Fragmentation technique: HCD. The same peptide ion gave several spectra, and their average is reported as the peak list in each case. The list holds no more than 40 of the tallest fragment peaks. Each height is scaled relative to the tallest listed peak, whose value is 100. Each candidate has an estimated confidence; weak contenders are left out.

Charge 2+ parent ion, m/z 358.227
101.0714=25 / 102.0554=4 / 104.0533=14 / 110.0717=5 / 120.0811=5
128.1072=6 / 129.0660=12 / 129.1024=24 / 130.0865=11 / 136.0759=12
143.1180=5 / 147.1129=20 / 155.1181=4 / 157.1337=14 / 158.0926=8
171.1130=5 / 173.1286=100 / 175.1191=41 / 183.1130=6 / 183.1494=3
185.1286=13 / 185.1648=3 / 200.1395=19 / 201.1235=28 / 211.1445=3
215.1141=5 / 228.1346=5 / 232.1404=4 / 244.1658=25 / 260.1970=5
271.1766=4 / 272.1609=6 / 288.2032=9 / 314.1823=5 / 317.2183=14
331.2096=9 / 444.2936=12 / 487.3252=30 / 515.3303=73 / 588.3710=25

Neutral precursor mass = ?
Evaluating 2 × (m/z − 1.00728) gives 714.439 Da.

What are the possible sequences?
TVALVGR
Estimated confidence: 99%
Other possibilities: -

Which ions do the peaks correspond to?
143.1180 [internal-VA-CO], 157.1337 [internal-AL-CO], 158.0926 [y1-NH3], 171.1130 [internal-VA], 173.1286 [a2], 175.1191 [y1], 183.1130 [b2-H2O], 185.1286 [internal-AL], 201.1235 [b2], 215.1141 [y2-NH3], 232.1404 [y2], 244.1658 [a3], 272.1609 [b3], 314.1823 [y3-NH3], 331.2096 [y3], 444.2936 [y4], 515.3303 [y5]

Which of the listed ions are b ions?
b2 and b3.

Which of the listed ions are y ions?
y1, y2, y3, y4 and y5.

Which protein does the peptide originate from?
ATP-dependent lipid A-core flippase (msbA, P60752), residues 371 to 377.

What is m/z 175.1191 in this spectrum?
You are looking at y1 at m/z 175.1191, which corresponds to the last residue (R), charge 1+.